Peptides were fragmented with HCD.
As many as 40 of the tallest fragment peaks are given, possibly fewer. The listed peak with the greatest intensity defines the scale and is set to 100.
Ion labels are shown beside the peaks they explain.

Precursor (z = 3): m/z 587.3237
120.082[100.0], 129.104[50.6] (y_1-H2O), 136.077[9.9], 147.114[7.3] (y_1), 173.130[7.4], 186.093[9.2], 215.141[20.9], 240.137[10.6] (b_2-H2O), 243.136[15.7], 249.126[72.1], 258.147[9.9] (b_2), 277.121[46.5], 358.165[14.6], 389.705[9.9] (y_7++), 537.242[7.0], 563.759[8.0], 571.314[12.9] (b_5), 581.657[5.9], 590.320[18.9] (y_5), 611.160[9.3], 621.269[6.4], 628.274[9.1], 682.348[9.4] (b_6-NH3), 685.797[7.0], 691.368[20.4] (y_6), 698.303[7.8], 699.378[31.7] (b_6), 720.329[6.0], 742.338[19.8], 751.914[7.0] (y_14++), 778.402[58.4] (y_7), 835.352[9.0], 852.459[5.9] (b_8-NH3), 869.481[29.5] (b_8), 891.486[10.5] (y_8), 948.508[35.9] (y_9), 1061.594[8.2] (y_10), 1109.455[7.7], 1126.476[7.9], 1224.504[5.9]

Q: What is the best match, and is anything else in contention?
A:
  KELAEQLGLSTGEKEK | confident

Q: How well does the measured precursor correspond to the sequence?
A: m/z calculated: 587.3194. Resulting error: +7.3 ppm.

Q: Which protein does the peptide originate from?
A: Eukaryotic translation initiation factor 3 subunit G (EIF3G, O75821), residues 180 to 195.